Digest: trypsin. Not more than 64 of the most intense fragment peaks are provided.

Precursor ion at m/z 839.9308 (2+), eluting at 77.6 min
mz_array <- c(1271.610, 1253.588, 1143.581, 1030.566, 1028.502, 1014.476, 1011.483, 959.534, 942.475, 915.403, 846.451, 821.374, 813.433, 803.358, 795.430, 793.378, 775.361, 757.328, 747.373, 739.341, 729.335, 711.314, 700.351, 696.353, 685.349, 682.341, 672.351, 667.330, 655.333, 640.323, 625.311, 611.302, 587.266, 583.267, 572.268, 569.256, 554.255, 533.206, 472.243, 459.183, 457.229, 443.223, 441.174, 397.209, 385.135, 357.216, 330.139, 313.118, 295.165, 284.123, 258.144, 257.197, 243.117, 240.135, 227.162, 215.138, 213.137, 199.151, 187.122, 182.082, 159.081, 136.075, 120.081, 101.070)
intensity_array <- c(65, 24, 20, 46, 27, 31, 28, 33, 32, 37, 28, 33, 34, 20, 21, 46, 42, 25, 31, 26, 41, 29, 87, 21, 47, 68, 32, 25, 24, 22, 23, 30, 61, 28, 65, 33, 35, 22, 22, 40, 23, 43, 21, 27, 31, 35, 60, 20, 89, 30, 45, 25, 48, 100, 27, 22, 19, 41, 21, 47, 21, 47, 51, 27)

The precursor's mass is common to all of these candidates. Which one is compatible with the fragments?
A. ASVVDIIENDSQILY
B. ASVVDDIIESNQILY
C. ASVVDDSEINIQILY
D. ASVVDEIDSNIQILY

ASVVDDIIESNQILY, option B. Totals of matched b and y ions: 6 for A, 10 for B, 7 for C and 6 for D.

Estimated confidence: 0.99
Ion assignments: immonium Q (101.070), immonium Y (136.075), y1 (182.082), b3-H2O (240.135), b3 (258.144), y2 (295.165), internal SNQ (330.139), b4 (357.216), internal SNQI (443.223), internal DDII (457.229), internal ESNQ (459.183), b5 (472.243), b6-H2O (569.256), b6 (587.266), a7 (672.351), b7-H2O (682.341), b7 (700.351), b8-H2O (795.430), b8 (813.433), b9 (942.475), b12-H2O (1253.588), b12 (1271.610)